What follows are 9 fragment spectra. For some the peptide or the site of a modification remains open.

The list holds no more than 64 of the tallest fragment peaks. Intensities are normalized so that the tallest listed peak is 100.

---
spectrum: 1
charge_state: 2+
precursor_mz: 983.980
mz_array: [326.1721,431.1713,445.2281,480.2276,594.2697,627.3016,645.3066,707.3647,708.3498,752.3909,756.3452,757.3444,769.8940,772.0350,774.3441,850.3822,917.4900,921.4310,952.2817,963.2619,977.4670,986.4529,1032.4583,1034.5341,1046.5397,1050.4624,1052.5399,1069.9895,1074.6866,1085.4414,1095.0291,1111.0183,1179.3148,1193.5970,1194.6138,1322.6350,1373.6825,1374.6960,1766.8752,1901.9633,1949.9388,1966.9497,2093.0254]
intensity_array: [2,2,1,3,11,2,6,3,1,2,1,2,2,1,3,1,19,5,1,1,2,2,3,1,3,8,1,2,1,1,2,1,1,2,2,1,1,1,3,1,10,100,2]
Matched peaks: 480.2276 [y(3) +WM(ox)K]; 594.2697 [y(4) +N]; 707.3647 [y(5) +L]; 917.4900 [y(7) +PL]; 1046.5397 [y(8) +E]; 1193.5970 [y(9) +F]; 1322.6350 [y(10) +E]; 1766.8752 [y(13) +TEK(hib)]; 431.1713 [b(4)]; 645.3066 [b(5) +K(hib)]; 774.3441 [b(6) +E]; 921.4310 [b(7) +F]; 1050.4624 [b(8) +E]; 1373.6825 [b(11) +PLL]; 627.3016 [b(5)-H2O]; 756.3452 [b(6)-H2O]; 1032.4583 [b(8)-H2O]; 1966.9497 [p]; 445.2281 [internal-TEK(hib)]; 1374.6960 [b(11) iso1]
Sequences that fit:
1. EATEK(hib)EFEPLLNWM(ox)K (prob. 90%)
Modifications: hydroxyisobutyrylation on K5 and oxidation on M14

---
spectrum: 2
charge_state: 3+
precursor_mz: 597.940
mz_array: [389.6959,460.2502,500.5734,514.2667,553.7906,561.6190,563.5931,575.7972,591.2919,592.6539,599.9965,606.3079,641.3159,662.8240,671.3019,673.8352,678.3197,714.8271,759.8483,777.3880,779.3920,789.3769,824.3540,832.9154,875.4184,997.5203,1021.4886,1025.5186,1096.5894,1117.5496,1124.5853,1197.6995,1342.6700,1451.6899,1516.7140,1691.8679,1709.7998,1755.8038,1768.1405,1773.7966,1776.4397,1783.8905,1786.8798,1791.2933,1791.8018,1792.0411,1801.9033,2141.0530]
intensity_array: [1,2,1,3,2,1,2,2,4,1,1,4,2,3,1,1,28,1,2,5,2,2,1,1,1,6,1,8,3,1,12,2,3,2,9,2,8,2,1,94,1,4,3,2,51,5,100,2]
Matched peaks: 591.2919 [y(4)]; 875.4184 [y(6) +HF]; 575.7972 [y(8) 2+ +FK]; 641.3159 [y(9) 2+ +M]; 714.8271 [y(10) 2+ +M(ox)]; 1451.6899 [y(11)-CH4SO]; 1791.8018 [p]
Sequences that fit:
1. EFSM(ox)MFKHFDKDK(hib) (prob. 20%)
2. EFSM(ox)MFKHFDK(hib)DK (prob. 15%)
3. another sequence or form (prob. 65%)

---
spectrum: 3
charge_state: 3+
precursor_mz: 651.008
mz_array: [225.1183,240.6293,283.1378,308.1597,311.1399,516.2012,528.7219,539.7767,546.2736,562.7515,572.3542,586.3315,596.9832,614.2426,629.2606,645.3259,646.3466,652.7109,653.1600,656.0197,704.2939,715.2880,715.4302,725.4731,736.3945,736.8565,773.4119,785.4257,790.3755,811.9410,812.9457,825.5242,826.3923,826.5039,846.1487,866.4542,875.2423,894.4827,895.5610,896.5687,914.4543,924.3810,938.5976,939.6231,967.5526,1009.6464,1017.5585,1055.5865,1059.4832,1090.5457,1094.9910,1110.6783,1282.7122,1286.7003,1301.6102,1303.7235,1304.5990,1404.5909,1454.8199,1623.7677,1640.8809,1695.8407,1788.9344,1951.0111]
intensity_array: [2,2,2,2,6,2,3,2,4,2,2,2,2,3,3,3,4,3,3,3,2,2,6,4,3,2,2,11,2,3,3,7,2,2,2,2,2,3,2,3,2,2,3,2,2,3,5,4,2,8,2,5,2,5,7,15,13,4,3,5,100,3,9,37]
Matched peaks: 825.5242 [y(6)]; 938.5976 [y(7) +L]; 1009.6464 [y(8) +A]; 1110.6783 [y(9) +T]; 1454.8199 [y(12) +DTQ]; 785.4257 [y(13) 2+ +D]; 1640.8809 [y(14) +A]; 894.4827 [y(15) 2+ +F]; 311.1399 [b(2) +YF]; 811.9410 [y(14)-H2O 2+]; 924.3810 [b(8)-H2O]; 645.3259 [p-NH3 3+]; 1951.0111 [p]
Sequences that fit:
1. YFADDTQTALTK(hib)HLLK (prob. 80%)
2. YFADDTQTALTKHLLK(hib) (prob. 5%)
3. another sequence or form (prob. 15%)

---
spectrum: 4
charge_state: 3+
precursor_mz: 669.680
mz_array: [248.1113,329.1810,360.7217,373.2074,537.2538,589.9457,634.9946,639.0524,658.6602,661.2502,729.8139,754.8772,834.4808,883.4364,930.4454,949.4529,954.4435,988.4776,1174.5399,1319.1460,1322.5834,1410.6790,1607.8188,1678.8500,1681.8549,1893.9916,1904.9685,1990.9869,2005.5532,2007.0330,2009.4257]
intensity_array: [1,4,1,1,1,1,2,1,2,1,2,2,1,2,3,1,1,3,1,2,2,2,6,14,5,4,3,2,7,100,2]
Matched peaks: 930.4454 [y(7)]; 754.8772 [y(12) 2+]; 1607.8188 [y(13) +V]; 1678.8500 [y(14) +A]; 329.1810 [b(2) +NK(hib)]; 834.4808 [b(7)]; 2007.0330 [p]
Sequences that fit:
1. NK(hib)AVVVHWGPC(cam)HFLEK (prob. 40%)
2. another sequence or form (prob. 60%)

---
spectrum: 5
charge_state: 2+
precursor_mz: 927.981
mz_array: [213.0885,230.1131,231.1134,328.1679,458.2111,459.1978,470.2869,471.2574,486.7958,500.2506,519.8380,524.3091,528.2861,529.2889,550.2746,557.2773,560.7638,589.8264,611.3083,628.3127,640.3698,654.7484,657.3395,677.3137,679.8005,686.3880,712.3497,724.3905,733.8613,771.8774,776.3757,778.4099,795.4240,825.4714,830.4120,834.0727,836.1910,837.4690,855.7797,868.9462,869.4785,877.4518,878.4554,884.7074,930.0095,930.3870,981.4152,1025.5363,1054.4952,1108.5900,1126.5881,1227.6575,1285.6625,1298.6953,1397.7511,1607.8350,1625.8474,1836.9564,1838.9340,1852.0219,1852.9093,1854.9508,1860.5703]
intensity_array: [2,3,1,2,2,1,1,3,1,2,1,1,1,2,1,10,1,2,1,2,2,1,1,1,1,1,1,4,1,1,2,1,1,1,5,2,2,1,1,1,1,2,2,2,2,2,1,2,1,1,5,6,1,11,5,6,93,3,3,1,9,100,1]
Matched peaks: 524.3091 [y(3) +K(hib)YK]; 724.3905 [y(5) +AE]; 1025.5363 [y(8) +TTV]; 1126.5881 [y(9) +T]; 1227.6575 [y(10) +T]; 1298.6953 [y(11) +A]; 1397.7511 [y(12) +V]; 1625.8474 [y(14) +PM]; 877.4518 [y(15) 2+ +Q]; 230.1131 [b(2) +TQ]; 458.2111 [b(4) +PM]; 557.2773 [b(5) +V]; 628.3127 [b(6) +A]; 830.4120 [b(8) +TT]; 1108.5900 [y(9)-H2O]; 1607.8350 [y(14)-H2O]; 868.9462 [y(15)-NH3 2+]; 213.0885 [b(2)-NH3]; 1854.9508 [p]; 328.1679 [internal-PMV]
Sequences that fit:
1. TQPMVATTTTVAEK(hib)YK (prob. 85%)
2. another sequence or form (prob. 15%)
Modifications: hydroxyisobutyrylation on K14

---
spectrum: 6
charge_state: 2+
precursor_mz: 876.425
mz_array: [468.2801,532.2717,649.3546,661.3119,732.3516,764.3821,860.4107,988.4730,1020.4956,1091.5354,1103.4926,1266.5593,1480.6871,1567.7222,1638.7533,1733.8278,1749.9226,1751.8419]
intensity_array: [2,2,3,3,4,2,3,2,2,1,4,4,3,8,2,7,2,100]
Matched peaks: 532.2717 [y(4)]; 661.3119 [y(5) +E]; 732.3516 [y(6) +A]; 860.4107 [y(7) +Q]; 988.4730 [y(8) +Q]; 1103.4926 [y(9) +D]; 1266.5593 [y(10) +Y]; 1480.6871 [y(11) +K(hib)]; 1567.7222 [y(12) +S]; 1638.7533 [y(13) +A]; 649.3546 [b(5)]; 764.3821 [b(6) +D]; 1020.4956 [b(8) +QQ]; 1091.5354 [b(9) +A]; 468.2801 [b(4)-H2O]; 1751.8419 [p]
Sequences that fit:
1. IASK(hib)YDQQAEEDLR (prob. 90%)
Modifications: hydroxyisobutyrylation on K4

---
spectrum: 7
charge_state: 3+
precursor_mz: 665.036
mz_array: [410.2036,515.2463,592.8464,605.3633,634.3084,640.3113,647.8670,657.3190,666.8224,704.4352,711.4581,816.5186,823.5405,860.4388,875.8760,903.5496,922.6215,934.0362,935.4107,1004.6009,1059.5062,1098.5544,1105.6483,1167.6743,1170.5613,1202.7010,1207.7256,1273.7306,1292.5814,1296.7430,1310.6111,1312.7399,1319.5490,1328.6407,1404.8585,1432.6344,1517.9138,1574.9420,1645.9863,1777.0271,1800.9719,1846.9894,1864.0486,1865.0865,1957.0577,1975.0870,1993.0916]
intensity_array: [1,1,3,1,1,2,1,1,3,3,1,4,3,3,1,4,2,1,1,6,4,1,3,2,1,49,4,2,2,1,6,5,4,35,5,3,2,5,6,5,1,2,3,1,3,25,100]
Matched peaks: 823.5405 [y(6)]; 922.6215 [y(7) +V]; 1517.9138 [y(13)]; 1574.9420 [y(14) +G]; 1645.9863 [y(15) +A]; 1777.0271 [y(16) +M]; 1864.0486 [y(17) +S]; 1170.5613 [b(12)]; 1846.9894 [b(17)]; 1993.0916 [p]
Sequences that fit:
1. ESMAGNKPANAVLHK(hib)VLK (prob. 25%)
2. ESMAGNKPANAVLHKVLK(hib) (prob. 10%)
3. another sequence or form (prob. 65%)

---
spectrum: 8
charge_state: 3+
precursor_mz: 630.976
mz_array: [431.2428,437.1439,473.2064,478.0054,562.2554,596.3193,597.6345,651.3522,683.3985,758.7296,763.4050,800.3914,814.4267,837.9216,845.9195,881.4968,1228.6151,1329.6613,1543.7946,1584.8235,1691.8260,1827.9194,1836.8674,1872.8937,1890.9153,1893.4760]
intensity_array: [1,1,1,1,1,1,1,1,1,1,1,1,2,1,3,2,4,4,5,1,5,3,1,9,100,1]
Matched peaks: 431.2428 [y(3) +HFK]; 881.4968 [y(7)]; 1228.6151 [y(10) +SME]; 1329.6613 [y(11) +T]; 1543.7946 [y(12) +K(hib)]; 845.9195 [y(13) 2+ +M(ox)]; 562.2554 [b(4)]; 1890.9153 [p]
Sequences that fit:
1. AEM(ox)K(hib)TSMESLIHHFK (prob. 40%)
2. another sequence or form (prob. 60%)

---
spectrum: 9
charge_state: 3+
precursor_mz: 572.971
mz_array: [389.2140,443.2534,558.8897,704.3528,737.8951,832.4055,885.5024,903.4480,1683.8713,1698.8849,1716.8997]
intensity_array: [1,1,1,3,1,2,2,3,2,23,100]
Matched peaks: 389.2140 [y(3) +QNK]; 704.3528 [y(5) +DK(lac)]; 832.4055 [y(6) +Q]; 903.4480 [y(7) +A]; 737.8951 [y(12) 2+]; 885.5024 [b(8)]; 443.2534 [b(8) 2+]; 1716.8997 [p]
Sequences that fit:
1. ELHAHLLAQDK(lac)QNK (prob. 40%)
2. another sequence or form (prob. 60%)

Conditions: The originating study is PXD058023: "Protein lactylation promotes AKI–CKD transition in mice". Source species: Mus musculus. Protease: trypsin. The instrument in this experiment was timsTOF Pro. Peaks come from MaxQuant's processed lists, in which most multiply charged fragments are given as 1+.